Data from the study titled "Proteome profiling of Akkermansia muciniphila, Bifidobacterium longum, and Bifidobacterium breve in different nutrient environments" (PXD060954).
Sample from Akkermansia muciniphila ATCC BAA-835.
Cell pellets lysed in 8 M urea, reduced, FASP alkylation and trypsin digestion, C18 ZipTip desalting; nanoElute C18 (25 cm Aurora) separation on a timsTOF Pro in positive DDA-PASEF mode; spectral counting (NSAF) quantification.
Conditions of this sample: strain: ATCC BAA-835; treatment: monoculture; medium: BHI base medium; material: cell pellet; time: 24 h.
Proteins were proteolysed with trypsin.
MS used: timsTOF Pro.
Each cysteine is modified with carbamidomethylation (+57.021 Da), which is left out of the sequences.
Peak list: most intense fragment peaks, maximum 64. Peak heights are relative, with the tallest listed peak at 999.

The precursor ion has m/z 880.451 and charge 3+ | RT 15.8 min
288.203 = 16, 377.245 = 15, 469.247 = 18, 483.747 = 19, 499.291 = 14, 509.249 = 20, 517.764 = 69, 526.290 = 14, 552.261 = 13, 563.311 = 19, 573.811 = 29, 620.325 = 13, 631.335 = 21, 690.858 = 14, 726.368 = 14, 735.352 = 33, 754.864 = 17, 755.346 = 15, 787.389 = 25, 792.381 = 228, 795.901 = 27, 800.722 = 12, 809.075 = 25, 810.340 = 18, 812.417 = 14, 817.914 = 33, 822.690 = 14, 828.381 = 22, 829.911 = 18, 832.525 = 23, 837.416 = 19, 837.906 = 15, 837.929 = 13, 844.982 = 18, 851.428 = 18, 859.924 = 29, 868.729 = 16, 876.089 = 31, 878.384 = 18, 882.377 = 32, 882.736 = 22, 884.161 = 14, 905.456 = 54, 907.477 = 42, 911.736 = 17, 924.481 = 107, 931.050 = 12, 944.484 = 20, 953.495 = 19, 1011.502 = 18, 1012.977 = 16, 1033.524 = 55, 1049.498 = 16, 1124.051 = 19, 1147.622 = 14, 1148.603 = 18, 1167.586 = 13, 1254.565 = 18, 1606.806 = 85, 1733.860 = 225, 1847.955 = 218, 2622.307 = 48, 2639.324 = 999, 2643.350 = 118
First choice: LTGSNSGHIVVQEGNLQIGN(+0.98)GTSSIR
Estimated probability: 0.90
Runners-up: n/a
PTMs: deamidation on N20 | Formula: C109H183N35O41 | Calculated monoisotopic mass: 2638.3311 Da | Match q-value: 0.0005 | Source protein: Outer membrane autotransporter barrel domain protein (Amuc_1537, B2ULH1) | Protein positions: 1243-1268 | Neutral mass: 2638.331 Da
Explained peaks: 288.20 [y2], 483.75 [b10++], 563.31 [y5], 573.81 [y11++], 620.33 [y6], 735.35 [y7], 792.38 [y8], 837.42 [y16++], 905.46 [y9], 924.48 [b18++], 944.48 [b19-NH3++], 1033.52 [y10], 1124.05 [b23-H2O++], 1167.59 [b24-H2O++], 1606.81 [b16], 1847.96 [b18], 2639.32 [prec]